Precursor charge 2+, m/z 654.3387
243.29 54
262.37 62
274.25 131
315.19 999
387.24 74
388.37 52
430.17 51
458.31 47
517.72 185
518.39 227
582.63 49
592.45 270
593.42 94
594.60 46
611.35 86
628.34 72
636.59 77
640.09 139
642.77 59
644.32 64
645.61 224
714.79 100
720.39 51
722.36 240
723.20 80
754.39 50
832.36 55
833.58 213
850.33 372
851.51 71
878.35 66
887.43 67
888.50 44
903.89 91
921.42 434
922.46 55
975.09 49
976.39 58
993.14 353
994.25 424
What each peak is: 315.19 [y2], 921.42 [y7], 850.33 [y6], 993.14 [b9], 722.36 [y5], 645.61 [precursor-H2O²⁺], 517.72 [y8²⁺], 274.25 [b3], 723.20 [y5 M+1], 387.24 [b4], 851.51 [y6 M+1], 878.35 [b8], 976.39 [b9-NH3], 922.46 [y7 M+1], 832.36 [y6-H2O], 458.31 [b5]
Peptide: SGELAQEYDK[Label:13C(6)]R[Label:13C(6)] - high
Mods: a heavy SILAC label on K10 and a heavy SILAC label on R11
Calculated mass: 1306.6556 Da
Bond coverage: 6 of 10
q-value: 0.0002
From protein: Structural maintenance of chromosomes protein 1A (Smc1a, Q9CU62)
Protein's organism: Mus musculus

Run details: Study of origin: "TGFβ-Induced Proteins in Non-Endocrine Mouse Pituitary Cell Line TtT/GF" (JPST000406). Species: Mus musculus. Digestion enzyme: trypsin. Which instrument? LTQ Orbitrap. MS2 resolution: low (0.5 m/z tolerance).